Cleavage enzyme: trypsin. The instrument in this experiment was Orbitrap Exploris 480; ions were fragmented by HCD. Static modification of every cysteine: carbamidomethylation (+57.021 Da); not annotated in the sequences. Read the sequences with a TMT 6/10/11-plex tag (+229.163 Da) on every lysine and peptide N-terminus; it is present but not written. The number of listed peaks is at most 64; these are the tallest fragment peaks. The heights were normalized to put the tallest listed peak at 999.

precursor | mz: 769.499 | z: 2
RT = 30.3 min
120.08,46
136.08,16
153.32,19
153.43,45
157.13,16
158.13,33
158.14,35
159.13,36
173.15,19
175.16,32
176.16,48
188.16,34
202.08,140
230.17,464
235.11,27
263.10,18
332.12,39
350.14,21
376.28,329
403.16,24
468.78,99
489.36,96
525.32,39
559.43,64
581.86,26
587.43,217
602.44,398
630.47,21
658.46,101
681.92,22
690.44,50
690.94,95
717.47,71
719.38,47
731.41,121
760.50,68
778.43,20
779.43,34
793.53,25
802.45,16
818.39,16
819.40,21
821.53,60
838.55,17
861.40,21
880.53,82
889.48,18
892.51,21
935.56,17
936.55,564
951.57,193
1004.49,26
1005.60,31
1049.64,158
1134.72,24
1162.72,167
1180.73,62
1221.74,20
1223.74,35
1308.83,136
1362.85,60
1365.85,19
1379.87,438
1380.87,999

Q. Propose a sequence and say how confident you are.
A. KAYDLLK
Conf.: 0.99

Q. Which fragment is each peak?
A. 136.08 -> Imm-Y | 230.17 -> tag ion | 235.11 -> internal-AY | 350.14 -> internal-AYD | 376.28 -> y1 | 468.78 -> b4^2 | 489.36 -> y2 | 525.32 -> b5^2 | 559.43 -> a1 | 581.86 -> b6^2 | 587.43 -> b1 | 602.44 -> y3 | 630.47 -> a2 | 658.46 -> b2 | 717.47 -> y4 | 760.50 -> parent-18^2 | 793.53 -> a3 | 821.53 -> b3 | 880.53 -> y5 | 936.55 -> b4 | 951.57 -> y6 | 1049.64 -> b5 | 1162.72 -> b6

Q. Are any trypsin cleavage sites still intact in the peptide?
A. After K1; 1 in total.

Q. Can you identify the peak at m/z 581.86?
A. Ion: b6^2. m/z: 581.86. Corresponds to the first 6 residues (KAYDLL), charge 2+.